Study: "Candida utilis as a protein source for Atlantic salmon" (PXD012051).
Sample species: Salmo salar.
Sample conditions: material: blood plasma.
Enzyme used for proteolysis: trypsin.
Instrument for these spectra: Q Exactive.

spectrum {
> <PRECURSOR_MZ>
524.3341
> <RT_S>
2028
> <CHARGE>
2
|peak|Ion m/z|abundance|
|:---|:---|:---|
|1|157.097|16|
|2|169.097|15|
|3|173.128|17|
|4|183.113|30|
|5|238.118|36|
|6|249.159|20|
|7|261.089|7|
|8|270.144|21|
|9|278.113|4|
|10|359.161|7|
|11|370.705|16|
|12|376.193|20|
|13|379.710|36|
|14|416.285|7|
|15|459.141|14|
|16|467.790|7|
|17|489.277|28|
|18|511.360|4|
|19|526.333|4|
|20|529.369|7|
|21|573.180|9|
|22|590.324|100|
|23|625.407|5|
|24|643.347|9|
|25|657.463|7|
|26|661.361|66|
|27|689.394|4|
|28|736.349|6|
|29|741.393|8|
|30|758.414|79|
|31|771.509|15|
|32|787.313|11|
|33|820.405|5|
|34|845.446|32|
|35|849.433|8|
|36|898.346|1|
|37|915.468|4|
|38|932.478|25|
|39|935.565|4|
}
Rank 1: IYNKLVAVK (prob. 90%)
Modifications: none | Elemental formula: C50H86N12O12 | Observed mass: 1046.654 Da | Residues the ladder does not order: V6-K9
Explained peaks: 249.159 (a2), 416.285 (y4), 467.790 (y8++), 529.369 (y5), 657.463 (y6), 771.509 (y7)
Looks chimeric with: LSSPATLNSR (2+), giving 376.193 (y3), 489.277 (y4), 590.324 (y5), 661.361 (y6), 758.414 (y7), 845.446 (y8), 932.478 (y9)